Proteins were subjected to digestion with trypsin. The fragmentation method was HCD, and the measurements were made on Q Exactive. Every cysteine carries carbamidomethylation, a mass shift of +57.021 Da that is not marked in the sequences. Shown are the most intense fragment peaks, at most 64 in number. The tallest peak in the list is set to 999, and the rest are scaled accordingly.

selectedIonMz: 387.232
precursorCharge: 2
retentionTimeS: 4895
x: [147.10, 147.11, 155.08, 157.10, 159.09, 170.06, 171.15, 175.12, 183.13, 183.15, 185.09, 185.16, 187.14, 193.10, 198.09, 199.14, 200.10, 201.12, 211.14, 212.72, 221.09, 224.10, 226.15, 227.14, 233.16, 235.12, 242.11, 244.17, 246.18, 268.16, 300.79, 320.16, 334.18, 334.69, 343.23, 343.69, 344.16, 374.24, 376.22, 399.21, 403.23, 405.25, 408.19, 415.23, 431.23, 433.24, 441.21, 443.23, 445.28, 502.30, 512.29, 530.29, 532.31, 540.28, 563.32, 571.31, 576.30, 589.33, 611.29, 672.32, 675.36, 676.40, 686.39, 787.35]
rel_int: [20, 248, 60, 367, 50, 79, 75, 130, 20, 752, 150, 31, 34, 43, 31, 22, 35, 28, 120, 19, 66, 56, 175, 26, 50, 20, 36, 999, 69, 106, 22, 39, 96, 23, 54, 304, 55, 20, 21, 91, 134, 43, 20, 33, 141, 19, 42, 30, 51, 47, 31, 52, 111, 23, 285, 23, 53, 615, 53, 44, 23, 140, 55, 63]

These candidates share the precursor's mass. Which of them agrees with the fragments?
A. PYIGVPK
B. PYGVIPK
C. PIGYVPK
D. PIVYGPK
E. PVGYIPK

(C)
Match counts for b and y ions: 6 for A, 4 for B, 9 for C, 6 for D and 4 for E.

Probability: 99%
Annotated peaks:
147.11 y1
183.15 a2
193.10 internal GY-CO
211.14 b2
221.09 internal GY
226.15 y2-H2O
227.14 y2-NH3
244.17 y2
268.16 b3
320.16 internal GYV
334.18 internal IGY
343.23 y3
403.23 a4
431.23 b4
433.24 internal IGYV
502.30 a5
512.29 b5-H2O
530.29 b5
563.32 y5
676.40 y6